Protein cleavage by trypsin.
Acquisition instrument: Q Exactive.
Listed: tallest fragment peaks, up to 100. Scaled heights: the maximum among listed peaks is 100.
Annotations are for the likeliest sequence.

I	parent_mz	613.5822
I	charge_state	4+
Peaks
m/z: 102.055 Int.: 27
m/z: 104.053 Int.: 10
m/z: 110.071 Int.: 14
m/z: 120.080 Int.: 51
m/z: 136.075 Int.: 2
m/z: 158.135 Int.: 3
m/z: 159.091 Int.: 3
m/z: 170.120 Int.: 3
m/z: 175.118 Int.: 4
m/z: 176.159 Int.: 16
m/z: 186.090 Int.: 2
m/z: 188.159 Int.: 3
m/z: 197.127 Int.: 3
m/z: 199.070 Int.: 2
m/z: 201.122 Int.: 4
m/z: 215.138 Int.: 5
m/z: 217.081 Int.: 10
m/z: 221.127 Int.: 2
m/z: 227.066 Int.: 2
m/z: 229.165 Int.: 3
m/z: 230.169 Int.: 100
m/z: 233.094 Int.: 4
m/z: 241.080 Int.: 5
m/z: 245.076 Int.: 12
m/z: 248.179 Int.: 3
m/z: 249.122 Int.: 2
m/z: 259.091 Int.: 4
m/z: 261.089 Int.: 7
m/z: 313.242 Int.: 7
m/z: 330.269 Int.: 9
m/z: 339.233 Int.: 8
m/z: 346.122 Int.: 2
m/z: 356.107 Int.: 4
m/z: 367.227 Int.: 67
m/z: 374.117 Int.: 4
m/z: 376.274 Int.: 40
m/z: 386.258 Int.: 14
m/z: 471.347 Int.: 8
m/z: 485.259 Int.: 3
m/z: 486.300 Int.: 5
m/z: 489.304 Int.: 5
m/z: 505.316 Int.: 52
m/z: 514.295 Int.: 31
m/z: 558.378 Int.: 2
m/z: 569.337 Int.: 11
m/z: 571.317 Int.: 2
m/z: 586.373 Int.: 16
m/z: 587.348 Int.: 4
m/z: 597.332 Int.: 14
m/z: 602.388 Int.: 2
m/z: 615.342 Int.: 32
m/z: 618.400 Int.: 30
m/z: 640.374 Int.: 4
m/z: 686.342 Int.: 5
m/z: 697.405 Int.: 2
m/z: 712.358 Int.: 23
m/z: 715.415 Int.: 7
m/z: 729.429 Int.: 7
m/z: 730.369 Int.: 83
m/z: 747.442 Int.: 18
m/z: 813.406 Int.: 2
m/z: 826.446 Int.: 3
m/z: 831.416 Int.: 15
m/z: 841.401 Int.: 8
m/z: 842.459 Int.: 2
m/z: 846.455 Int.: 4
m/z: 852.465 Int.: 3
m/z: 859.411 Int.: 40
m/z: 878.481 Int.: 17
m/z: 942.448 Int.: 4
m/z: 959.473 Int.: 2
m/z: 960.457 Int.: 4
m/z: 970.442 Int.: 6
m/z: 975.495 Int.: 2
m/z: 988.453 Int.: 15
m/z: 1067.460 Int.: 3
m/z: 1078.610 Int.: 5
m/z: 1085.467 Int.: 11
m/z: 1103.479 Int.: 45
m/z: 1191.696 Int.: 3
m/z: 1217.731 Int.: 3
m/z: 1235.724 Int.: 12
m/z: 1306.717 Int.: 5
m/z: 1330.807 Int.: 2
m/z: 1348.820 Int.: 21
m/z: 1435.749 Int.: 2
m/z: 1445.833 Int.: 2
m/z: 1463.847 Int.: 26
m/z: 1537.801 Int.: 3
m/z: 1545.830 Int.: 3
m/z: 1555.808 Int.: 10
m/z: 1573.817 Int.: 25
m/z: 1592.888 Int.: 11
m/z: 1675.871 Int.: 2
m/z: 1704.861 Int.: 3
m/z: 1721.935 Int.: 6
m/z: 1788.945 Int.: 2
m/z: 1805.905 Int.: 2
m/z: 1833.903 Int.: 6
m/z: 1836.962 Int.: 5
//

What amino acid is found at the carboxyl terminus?
Lysine, written K.

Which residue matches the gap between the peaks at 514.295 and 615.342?
Subtraction gives 101.047, which matches the residue mass of threonine (T) (101.048).

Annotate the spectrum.
376.274  y1 +K(tmt)
505.316  y2 +E
618.400  y3 +L
747.442  y4 +E
878.481  y5 +M
1348.820  y7 +LK(tmt)
1463.847  y8 +D
1592.888  y9 +E
1721.935  y10 +E
1836.962  y11 +D
485.259  y12⁴⁺ +T
367.227  b1 +(tmt)-H
514.295  b2 +F
615.342  b3 +T
730.369  b4 +D
859.411  b5 +E
988.453  b6 +E
1103.479  b7 +D
1573.817  b9 +LK(tmt)
1704.861  b10 +M
1833.903  b11 +E
729.429  y4-H2O
1217.731  y6-H2O
1330.807  y7-H2O
1445.833  y8-H2O
852.465  y10-H2O²⁺
597.332  b3-H2O
712.358  b4-H2O
841.401  b5-H2O
970.442  b6-H2O
1085.467  b7-H2O
1555.808  b9-H2O
339.233  a1
486.300  a2
587.348  a3
831.416  a5
960.457  a6
1545.830  a9
1805.905  a11
199.070  internal-TD-H2O
217.081  internal-TD
221.127  internal-FT-CO
227.066  internal-DE-H2O
233.094  internal-ME-CO
241.080  internal-EE-H2O
245.076  internal-DE
249.122  internal-FT
259.091  internal-EE
261.089  internal-ME
346.122  internal-TDE
356.107  internal-DEE-H2O
374.117  internal-DEE
471.347  internal-LK(tmt)
489.304  internal-K(tmt)M
586.373  internal-DLK(tmt)
602.388  internal-LK(tmt)M
715.415  internal-EDLK(tmt)
102.055  Imm-E
104.053  Imm-M
110.071  Imm-H
120.080  Imm-F
230.169  whole tag

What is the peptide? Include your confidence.
- (tmt)-HFTDEEDLK(tmt)MELEK(tmt) (99%)